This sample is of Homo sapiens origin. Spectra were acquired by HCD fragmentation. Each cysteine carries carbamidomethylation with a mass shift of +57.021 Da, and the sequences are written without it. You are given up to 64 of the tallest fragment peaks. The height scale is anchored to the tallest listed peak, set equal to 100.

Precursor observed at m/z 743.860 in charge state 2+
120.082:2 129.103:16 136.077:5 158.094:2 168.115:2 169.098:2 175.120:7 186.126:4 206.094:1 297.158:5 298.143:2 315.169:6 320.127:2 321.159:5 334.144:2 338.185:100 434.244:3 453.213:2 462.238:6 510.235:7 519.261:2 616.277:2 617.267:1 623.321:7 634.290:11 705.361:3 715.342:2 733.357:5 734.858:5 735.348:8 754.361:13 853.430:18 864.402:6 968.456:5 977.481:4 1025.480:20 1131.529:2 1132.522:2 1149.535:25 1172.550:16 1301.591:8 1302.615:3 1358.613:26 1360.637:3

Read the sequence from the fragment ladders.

The uncharged mass of the precursor at m/z 743.860 (2+) is 1485.705 Da.

Here is the y series, read from the C-terminus and starting from water plus a proton (19.018):
y1 175.120: +156.102 = R
y2 338.185: +163.065 = Y
y3 453.213: +115.028 = D
y4 510.235: +57.022 = G
y5 623.321: +113.086 = L/I
y6 754.361: +131.040 = M
y7 853.430: +99.069 = V
y8 968.456: +115.026 = D
y9 1025.480: +57.024 = G
y10 1172.550: +147.070 = F
y11 1301.591: +129.041 = E
y12 1358.613: +57.022 = G
What is left from the last y ion to MH+: 128.10 = K

b ions in order from the N-terminus, measured from a proton (1.007):
b2 186.126: +185.119 = possibly G + K
b3 315.169: +129.043 = E
b4 462.238: +147.069 = F
b5 519.261: +57.023 = G
b6 634.290: +115.029 = D
b7 733.357: +99.067 = V
b8 864.402: +131.045 = M
b9 977.481: +113.079 = L/I
b11 1149.535: +172.054 = possibly D + G
The gap from the last b ion to the whole peptide (MH+, less water) is 319.17, which corresponds to possibly R + Y

matched_peptide = KGEFGDVMLGDYR; calculated_mass = 1485.692 Da. Caveat: nothing in these steps tells L from I.

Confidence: confident
What each peak is: y1 at 175.120; y2 at 338.185; y3 at 453.213; y4 at 510.235; y5 at 623.321; y6 at 754.361; y7 at 853.430; y8 at 968.456; y9 at 1025.480; y10 at 1172.550; y11 at 1301.591; y12 at 1358.613; b2 at 186.126; b3 at 315.169; b4 at 462.238; b5 at 519.261; b6 at 634.290; b7 at 733.357; b8 at 864.402; b9 at 977.481; b11 at 1149.535; y1-NH3 at 158.094; y2-NH3 at 321.159; b2-H2O at 168.115; b2-NH3 at 169.098; b3-H2O at 297.158; b3-NH3 at 298.143; b6-H2O at 616.277; b6-NH3 at 617.267; b7-H2O at 715.342; b11-H2O at 1131.529; a4 at 434.244; a7 at 705.361; precursor-H2O++ at 734.858; precursor-NH3++ at 735.348; int(FGD) at 320.127; int(GEF) at 334.144; F immonium at 120.082; Y immonium at 136.077; b11-H2O isotope at 1132.522